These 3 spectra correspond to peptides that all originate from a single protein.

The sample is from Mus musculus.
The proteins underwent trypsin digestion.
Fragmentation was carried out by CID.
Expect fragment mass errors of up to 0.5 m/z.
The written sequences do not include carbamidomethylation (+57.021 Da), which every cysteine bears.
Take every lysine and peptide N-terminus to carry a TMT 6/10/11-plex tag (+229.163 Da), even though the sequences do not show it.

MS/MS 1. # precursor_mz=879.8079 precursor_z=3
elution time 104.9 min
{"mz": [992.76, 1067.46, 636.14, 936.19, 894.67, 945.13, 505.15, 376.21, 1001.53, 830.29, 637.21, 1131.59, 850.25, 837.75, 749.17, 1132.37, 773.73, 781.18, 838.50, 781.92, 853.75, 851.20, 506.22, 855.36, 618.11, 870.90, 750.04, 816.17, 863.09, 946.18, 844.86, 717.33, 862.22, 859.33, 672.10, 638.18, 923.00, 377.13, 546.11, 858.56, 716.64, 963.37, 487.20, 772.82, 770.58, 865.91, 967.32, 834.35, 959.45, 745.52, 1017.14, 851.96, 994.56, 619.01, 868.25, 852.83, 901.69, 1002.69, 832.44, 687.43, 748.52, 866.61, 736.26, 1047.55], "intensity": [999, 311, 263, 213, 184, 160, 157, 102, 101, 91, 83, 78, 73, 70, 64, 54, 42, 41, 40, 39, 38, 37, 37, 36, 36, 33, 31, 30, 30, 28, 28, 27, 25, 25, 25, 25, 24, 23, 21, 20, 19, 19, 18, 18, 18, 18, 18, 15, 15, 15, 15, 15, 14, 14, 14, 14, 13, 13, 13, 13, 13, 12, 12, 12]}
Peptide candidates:
1. QTSPPDYLTEAELITLMEK (99%)
Fragment ions: 376.21 is y1, 377.13 is y1 isotope, 505.15 is y2, 506.22 is y2 isotope, 546.11 is b3, 618.11 is y3-H2O, 619.01 is y3-H2O isotope, 636.14 is y3, 637.21 is y3 isotope, 749.17 is y4, 750.04 is y4 isotope, 837.75 is b13++, 850.25 is y5, 851.20 is y5 isotope, 855.36 is b6, 894.67 is b14++, 945.13 is b15++, 992.76 is b16-H2O++, 1001.53 is b16++, 1067.46 is b17++

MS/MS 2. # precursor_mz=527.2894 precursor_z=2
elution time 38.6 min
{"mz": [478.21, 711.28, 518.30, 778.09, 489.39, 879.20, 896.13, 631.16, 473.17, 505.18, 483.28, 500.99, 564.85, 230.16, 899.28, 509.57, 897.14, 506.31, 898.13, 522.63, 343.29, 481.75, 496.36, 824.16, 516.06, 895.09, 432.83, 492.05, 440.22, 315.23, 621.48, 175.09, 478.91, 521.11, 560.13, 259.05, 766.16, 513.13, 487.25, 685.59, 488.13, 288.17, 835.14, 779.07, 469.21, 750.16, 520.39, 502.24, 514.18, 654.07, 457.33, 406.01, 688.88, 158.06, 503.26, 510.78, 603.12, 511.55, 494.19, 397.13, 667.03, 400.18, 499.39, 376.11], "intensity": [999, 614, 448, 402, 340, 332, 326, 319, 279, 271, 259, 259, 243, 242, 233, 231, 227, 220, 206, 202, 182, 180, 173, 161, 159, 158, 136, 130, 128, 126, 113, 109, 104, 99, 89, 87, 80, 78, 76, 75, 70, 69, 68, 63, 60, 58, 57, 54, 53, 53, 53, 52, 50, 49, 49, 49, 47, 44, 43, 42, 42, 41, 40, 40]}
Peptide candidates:
1. IGCAFTR (98%)
Fragment ions: 158.06 is y1-NH3, 175.09 is y1, 259.05 is y2-NH3, 315.23 is a1, 343.29 is b1, 400.18 is b2, 406.01 is y3-NH3, 494.19 is y4, 518.30 is p-H2O++, 560.13 is b3, 631.16 is b4, 654.07 is y5, 711.28 is y6, 778.09 is b5, 779.07 is b5 isotope, 879.20 is b6

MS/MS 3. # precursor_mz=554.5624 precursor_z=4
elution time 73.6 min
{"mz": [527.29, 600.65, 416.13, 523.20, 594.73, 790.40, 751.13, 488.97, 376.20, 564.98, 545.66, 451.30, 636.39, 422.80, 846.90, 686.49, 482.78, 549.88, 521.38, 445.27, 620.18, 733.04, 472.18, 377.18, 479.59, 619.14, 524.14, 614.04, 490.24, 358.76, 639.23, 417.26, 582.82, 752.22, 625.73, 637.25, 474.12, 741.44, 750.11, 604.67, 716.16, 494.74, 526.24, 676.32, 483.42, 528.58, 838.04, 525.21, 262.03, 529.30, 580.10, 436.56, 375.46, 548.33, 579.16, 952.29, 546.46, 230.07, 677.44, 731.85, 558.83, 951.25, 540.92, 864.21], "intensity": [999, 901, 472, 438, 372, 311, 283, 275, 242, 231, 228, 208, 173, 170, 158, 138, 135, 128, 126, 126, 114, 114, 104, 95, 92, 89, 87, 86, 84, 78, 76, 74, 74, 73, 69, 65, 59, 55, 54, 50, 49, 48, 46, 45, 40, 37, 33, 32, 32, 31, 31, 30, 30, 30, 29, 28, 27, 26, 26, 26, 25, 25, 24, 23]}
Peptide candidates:
1. ADYHQVLGHTLDIFK (99%)
Fragment ions: 376.20 is y1, 416.13 is b2, 417.26 is b2 isotope, 422.80 is b5++, 451.30 is b10+++, 472.18 is b6++, 488.97 is b11+++, 523.20 is y2, 524.14 is y2 isotope, 527.29 is b12+++, 564.98 is b13+++, 579.16 is b3, 600.65 is y13+++, 614.04 is b14+++, 625.73 is b9++, 636.39 is y3, 637.25 is y3 isotope, 676.32 is b10++, 686.49 is y10++, 733.04 is b11++, 790.40 is b12++, 846.90 is b13++

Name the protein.
DNA topoisomerase 3-beta-1 (Top3b, Q9Z321).

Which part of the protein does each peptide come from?
IGCAFTR (188-194), QTSPPDYLTEAELITLMEK (487-505), ADYHQVLGHTLDIFK (576-590).

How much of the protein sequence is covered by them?
5%, that is 41 of 862 residues.